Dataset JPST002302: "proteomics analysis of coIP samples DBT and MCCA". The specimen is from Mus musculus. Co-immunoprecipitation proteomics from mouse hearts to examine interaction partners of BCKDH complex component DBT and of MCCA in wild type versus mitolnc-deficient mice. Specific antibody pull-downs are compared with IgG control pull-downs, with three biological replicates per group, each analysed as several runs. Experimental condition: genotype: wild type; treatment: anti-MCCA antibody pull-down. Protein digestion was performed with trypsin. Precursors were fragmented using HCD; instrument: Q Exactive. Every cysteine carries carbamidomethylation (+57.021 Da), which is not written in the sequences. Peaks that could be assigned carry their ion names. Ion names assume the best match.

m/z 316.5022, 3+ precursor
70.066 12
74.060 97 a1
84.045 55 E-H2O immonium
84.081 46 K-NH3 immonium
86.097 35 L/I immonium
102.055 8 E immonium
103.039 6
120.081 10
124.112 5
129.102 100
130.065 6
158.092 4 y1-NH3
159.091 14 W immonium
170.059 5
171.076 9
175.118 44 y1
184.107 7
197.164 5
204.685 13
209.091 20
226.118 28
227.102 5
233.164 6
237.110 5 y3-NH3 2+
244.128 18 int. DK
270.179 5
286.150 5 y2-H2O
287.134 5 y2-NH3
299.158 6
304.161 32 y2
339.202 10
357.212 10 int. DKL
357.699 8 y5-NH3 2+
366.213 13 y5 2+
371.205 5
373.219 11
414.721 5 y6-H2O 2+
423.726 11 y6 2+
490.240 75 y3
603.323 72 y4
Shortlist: {"TDKLWER": "99%"}
PTMs: none
Chemical formula: C42H66N12O13
Precursor mass error: -2.6 ppm
Bonds covered: 6 of 6
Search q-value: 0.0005
Protein match: ATP-dependent RNA helicase DDX1 (Ddx1, Q91VR5)
Residues: 452-458
Species: Mus musculus
Order not fixed by the main ion series: none